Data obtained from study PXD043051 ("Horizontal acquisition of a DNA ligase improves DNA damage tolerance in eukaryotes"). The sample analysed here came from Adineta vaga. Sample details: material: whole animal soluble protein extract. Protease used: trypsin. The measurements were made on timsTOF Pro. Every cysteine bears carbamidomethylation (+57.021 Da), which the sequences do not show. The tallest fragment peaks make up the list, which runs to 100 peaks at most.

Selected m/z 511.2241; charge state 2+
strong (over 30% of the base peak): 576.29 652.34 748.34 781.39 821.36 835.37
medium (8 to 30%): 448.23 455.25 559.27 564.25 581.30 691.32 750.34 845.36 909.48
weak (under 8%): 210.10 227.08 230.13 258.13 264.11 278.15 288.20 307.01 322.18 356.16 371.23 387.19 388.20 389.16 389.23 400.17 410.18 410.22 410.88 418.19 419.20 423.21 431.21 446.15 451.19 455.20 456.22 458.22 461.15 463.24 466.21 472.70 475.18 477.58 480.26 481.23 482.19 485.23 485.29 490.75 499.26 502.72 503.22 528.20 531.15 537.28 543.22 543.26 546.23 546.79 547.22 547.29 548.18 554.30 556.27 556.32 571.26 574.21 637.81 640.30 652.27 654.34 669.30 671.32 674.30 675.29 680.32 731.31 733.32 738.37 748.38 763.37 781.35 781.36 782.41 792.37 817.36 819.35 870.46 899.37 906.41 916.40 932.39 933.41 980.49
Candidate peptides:
1. DASGDQCLR, probability 0.99
Precursor mass error: +4.1 ppm
Cleavages seen: 7 of 8
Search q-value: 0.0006
Neutral mass: 1020.434 Da
Fragment assignments: {"288.20": "y2", "418.19": "y7^2", "431.21": "y3-17", "446.15": "b5", "448.23": "y3", "559.27": "y4-17", "574.21": "b6", "576.29": "y4", "691.32": "y5", "731.31": "y6-17", "748.34": "y6", "817.36": "y7-18", "835.37": "y7", "906.41": "y8"}